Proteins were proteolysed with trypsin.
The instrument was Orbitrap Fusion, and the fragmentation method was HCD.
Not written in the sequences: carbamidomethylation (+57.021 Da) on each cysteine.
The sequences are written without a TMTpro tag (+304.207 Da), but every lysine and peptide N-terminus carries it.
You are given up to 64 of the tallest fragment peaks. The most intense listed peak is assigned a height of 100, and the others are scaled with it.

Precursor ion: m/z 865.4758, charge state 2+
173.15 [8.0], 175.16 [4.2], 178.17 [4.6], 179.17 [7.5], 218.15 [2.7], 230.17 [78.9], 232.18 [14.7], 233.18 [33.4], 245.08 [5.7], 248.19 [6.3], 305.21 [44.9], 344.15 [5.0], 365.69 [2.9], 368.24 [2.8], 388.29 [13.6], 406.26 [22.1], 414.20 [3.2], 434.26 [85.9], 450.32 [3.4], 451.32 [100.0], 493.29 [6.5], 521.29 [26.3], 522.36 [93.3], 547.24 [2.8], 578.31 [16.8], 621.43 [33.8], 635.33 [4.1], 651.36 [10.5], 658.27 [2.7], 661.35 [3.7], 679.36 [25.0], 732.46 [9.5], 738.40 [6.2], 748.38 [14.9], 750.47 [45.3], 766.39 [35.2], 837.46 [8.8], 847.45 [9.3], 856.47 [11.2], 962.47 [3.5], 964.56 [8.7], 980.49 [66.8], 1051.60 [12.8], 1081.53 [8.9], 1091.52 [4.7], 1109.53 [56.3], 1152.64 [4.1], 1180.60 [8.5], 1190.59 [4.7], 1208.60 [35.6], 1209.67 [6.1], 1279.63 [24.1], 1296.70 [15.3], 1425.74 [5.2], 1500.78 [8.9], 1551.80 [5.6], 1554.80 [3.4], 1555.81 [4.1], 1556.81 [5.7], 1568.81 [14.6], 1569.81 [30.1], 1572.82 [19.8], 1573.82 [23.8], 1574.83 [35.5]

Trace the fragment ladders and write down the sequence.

The precursor is at m/z 865.4758, its charge is 2+, and its neutral mass is 1728.937 Da.

The y-ion series, read from the C-terminus, with a start of 19.018 (water plus a proton):
y1 451.32: +432.30 = K(+304.21)
y2 522.36: +71.04 = A
y3 621.43: +99.07 = V
y4 750.47: +129.04 = E
y6 964.56: +214.09 = perhaps D + V (order unknown)
y7 1051.60: +87.04 = S
y8 1152.64: +101.04 = T
y9 1209.67: +57.03 = G
y10 1296.70: +87.03 = S
Subtract the last y ion from the whole peptide (MH+): 433.24 = E with the terminal +304.21

Here is the b series, read from the N-terminus and starting from a proton (1.007):
b1 434.26: +433.25 = E with the terminal +304.21
b2 521.29: +87.03 = S
b3 578.31: +57.02 = G
b4 679.36: +101.05 = T
b5 766.39: +87.03 = S
b7 980.49: +214.10 = perhaps D + V (order unknown)
b8 1109.53: +129.04 = E
b9 1208.60: +99.07 = V
b10 1279.63: +71.03 = A
MH+ less water exceeds the last b ion by 432.30, corresponding to K(+304.21)

Reading, N- to C-terminus: ESGTS<214.10>EVAK (unresolved stretches are given as masses).

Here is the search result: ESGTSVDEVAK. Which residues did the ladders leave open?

The gap of 214.10 is VD, calculated 214.095.
Whole peptide: calculated 1728.939 Da, measured 1728.937.

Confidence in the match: confident
Annotated peaks: 451.32 -> y1; 522.36 -> y2; 621.43 -> y3; 750.47 -> y4; 964.56 -> y6; 1051.60 -> y7; 1152.64 -> y8; 1209.67 -> y9; 1296.70 -> y10; 434.26 -> b1; 521.29 -> b2; 578.31 -> b3; 679.36 -> b4; 766.39 -> b5; 980.49 -> b7; 1109.53 -> b8; 1208.60 -> b9; 1279.63 -> b10; 732.46 -> y4-18; 661.35 -> b4-18; 748.38 -> b5-18; 847.45 -> b6-18; 962.47 -> b7-18; 1091.52 -> b8-18; 1190.59 -> b9-18; 406.26 -> a1; 493.29 -> a2; 651.36 -> a4; 738.40 -> a5; 1081.53 -> a8; 1180.60 -> a9; 856.47 -> precursor-18(2+); 245.08 -> int(DE); 344.15 -> int(VDE); 305.21 -> tag ion